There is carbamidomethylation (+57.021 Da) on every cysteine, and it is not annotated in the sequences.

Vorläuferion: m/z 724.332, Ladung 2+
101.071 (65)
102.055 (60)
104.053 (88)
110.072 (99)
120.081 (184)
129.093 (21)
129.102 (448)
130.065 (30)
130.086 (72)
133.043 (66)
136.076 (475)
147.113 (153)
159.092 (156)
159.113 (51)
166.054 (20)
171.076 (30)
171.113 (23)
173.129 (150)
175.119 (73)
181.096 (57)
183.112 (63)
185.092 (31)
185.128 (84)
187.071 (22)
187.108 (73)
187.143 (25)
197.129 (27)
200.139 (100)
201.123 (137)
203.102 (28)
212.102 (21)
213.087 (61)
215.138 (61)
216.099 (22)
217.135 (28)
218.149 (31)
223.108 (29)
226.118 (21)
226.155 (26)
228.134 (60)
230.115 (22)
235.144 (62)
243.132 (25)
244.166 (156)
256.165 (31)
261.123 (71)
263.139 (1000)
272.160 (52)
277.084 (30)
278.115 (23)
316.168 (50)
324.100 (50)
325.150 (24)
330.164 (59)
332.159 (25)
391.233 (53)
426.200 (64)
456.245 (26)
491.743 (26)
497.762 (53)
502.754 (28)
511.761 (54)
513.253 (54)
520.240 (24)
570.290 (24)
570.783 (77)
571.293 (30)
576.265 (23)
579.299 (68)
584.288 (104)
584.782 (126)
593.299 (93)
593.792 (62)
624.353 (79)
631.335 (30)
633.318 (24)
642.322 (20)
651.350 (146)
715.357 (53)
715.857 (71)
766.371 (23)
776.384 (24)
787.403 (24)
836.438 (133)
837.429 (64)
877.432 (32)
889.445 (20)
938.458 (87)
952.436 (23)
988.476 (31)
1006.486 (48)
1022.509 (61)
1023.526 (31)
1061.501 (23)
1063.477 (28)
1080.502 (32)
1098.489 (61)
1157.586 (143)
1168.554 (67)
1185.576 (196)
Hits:
1. VSYCTADPYFPK: 0.99
PTMs: only the fixed ones | Elemental formula: C67H94N14O20S | Monoisotopic mass: 1446.6490 Da | Matched intensity: 28% | Bond coverage: 8 of 11 | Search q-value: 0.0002 | Protein match: PID domain-containing protein (NEMVEDRAFT_v1g205864, A7S2P5) | Protein's organism: Nematostella vectensis | Precursor neutral mass: 1446.649 Da | Stretches of unproven order: V1-S2, T5-A6, P8-Y9
Peak labels: 120.08 imm(F), 129.10 y1-H2O, 130.09 y1-NH3, 133.04 imm(C(cam)), 136.08 imm(Y), 147.11 y1, 159.11 a2, 187.11 b2, 226.16 y2-H2O, 244.17 y2, 332.16 b3-H2O, 391.23 y3, 651.35 y5, 766.37 y6, 938.46 y8, 1098.49 y9

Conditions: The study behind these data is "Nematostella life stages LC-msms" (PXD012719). The sample was taken from Nematostella vectensis. Protein digestion was performed with trypsin. Setup: Q Exactive, HCD.